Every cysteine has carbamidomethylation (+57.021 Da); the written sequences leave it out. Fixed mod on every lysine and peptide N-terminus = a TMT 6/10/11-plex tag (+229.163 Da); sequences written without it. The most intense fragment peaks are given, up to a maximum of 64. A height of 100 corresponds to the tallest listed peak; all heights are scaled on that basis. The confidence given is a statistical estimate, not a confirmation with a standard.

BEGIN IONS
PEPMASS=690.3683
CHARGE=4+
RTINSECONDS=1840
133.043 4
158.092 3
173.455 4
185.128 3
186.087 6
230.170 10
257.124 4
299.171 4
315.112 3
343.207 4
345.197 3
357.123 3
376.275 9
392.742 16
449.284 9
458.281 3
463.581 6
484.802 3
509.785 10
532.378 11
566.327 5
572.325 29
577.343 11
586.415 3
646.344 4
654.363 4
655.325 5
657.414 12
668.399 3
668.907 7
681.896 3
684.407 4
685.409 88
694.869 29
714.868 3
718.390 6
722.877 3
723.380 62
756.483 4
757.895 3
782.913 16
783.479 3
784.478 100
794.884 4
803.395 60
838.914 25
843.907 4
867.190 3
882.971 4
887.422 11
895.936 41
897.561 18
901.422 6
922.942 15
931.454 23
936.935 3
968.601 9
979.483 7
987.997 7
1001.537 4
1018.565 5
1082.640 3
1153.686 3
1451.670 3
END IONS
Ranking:
1. DLGGIVLANACGPCIGQWDRK	confident, 99%
Modifications: only the fixed ones; Molecular formula: C114[13C]8H198N32[15N]2O34S2; Matched intensity: 83%; Backbone bonds with an ion: 16 of 20; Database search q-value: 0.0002; From protein: Aconitate hydratase, mitochondrial (ACO2, Q99798); Order not shown by the fragments: G16-D19
Assignments: b6 = 784.478; b5 = 685.409; y10(2+) = 723.380; y11(2+) = 803.395; y13(2+) = 895.936; y9(2+) = 694.869; b4 = 572.325; y12(2+) = 838.914; y14(2+) = 931.454; b7 = 897.561; y14-17(2+) = 922.942; a5 = 657.414; y2 = 532.378; y13-17(2+) = 887.422; tag ion = 230.170; y6(2+) = 509.785; y1 = 376.275; b8 = 968.601; y15-17(2+) = 979.483; y15(2+) = 987.997; int(AN) = 186.087; y9(3+) = 463.581; y7(2+) = 566.327; y6 = 1018.565; imm(C(cam)) = 133.043; int(LAN) = 299.171; int(ANA) = 257.124; y11-17(2+) = 794.884; y6-17 = 1001.537; y8(2+) = 646.344; a6 = 756.483; b10 = 1153.686; y10-17(2+) = 714.868; int(LA) = 185.128; int(AN-28) = 158.092; b1 = 345.197; b9 = 1082.640; int(CGP) = 315.112; b2 = 458.281

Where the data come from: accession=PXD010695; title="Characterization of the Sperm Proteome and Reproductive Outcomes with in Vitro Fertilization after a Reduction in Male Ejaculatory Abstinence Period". Sample from Homo sapiens. The sample: material: sperm from semen; clinical group: normal. Digestion enzyme: trypsin. Instrument and fragmentation method: Orbitrap Fusion, HCD.